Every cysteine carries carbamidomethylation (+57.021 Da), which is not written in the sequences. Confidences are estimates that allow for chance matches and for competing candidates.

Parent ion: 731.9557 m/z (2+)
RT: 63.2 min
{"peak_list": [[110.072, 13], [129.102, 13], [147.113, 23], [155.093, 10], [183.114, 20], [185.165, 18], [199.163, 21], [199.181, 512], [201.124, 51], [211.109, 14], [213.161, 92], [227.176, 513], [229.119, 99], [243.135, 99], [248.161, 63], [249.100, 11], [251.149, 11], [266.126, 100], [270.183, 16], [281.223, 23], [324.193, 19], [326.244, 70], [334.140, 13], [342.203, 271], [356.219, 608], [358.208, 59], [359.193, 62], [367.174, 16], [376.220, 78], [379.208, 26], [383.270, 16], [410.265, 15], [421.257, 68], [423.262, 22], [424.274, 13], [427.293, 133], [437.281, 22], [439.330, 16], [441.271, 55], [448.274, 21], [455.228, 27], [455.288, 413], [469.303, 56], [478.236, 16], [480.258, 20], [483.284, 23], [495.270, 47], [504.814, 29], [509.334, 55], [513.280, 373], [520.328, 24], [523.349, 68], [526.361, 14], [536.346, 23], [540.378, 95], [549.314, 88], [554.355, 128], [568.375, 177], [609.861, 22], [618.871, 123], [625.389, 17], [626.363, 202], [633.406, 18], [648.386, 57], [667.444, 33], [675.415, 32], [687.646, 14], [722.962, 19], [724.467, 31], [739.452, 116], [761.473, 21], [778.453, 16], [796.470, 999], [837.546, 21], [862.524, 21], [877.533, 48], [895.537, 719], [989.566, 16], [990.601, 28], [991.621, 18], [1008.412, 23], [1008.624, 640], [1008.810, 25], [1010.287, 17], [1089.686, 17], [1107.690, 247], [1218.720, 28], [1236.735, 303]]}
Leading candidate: LLEVLVGIIHQTK (0.99)
Mods: none
Molecular formula: C68H119N17O18
Share of listed intensity explained: 90%
Protein: Protein inturned (INTU, Q9ULD6)
Annotated peaks:
ion	m/z
immonium H	110.072
y1-H2O	129.102
y1	147.113
internal VL-CO	185.165
a2	199.181
internal EV-CO	201.124
internal EV-H2O	211.109
internal VL	213.161
b2	227.176
internal EV	229.119
internal LE	243.135
y2	248.161
internal IH	251.149
internal HQ	266.126
internal LVG	270.183
internal LEV-H2O	324.193
internal LEV	342.203
b3	356.219
y3-H2O	358.208
y3-NH3	359.193
internal HQT	367.174
y3	376.220
internal IHQ	379.208
internal LVGI	383.270
internal GIIH	421.257
a4	427.293
b4-H2O	437.281
internal EVLV	441.271
y8^2+	448.274
b4	455.288
internal IHQT	480.258
y4-H2O	495.270
y9^2+	504.814
y4	513.280
a5	540.378
y10^2+	554.355
b5	568.375
y11-H2O^2+	609.861
y11^2+	618.871
y5	626.363
b6	667.444
y12^2+	675.415
b7	724.467
y6	739.452
y7-H2O	778.453
y7	796.470
b8	837.546
y8-H2O	877.533
y8	895.537
y9	1008.624
y10-H2O	1089.686
y10	1107.690
y11-H2O	1218.720
y11	1236.735

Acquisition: The specimen is from Homo sapiens. The proteins had been digested by trypsin. Precursor fragmentation: HCD.